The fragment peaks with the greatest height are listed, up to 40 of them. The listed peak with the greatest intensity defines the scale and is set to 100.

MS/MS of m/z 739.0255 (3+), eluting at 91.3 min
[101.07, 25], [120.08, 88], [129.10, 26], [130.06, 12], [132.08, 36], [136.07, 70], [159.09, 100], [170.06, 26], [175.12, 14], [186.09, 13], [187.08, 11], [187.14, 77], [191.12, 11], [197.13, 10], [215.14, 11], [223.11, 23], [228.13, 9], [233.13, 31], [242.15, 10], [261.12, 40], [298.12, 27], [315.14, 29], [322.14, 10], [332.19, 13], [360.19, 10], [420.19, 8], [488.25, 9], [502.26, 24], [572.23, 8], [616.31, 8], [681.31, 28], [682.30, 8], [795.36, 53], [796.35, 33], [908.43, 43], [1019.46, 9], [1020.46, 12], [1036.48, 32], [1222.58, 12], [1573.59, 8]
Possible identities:
#1 TIQGYAPYVWQLNFNMNR	90%
Protein: BldKB, putative ABC transport system lipoprotein (bldKB, Q93IU2) | Protein positions: 344-361 | Organism: Streptomyces coelicolor
Peak assignments: immonium Q at 101.07, immonium F at 120.08, immonium Y at 136.07, immonium W at 159.09, y1 at 175.12, QG internal at 186.09, a2 at 187.14, b2-H2O at 197.13, b2 at 215.14, LN internal at 228.13, PY-CO internal at 233.13, IQ internal at 242.15, PY internal at 261.12, WQ internal at 315.14, PYV internal at 360.19, y3 at 420.19, b6-H2O at 616.31, y5 at 681.31, y6 at 795.36, y7 at 908.43, y8-NH3 at 1019.46, y8 at 1036.48, y9 at 1222.58

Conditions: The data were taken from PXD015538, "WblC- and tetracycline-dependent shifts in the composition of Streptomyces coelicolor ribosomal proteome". Species: Streptomyces coelicolor A3(2). YEME cultures treated with 0.25 µg/ml tetracycline for 2 h; 70S ribosomes purified by sucrose gradient, urea denatured, reduced, alkylated, trypsin digested, C18 cleaned; nanoLC C18 100 min gradient, Q Exactive HCD, label-free quantification in MaxQuant. Recorded for this sample: strain: A3(2); material: 70S ribosome fraction; genotype: wild type; treatment: untreated. Digestion of the proteins employed trypsin. Fragmentation by HCD; spectra measured on Q Exactive.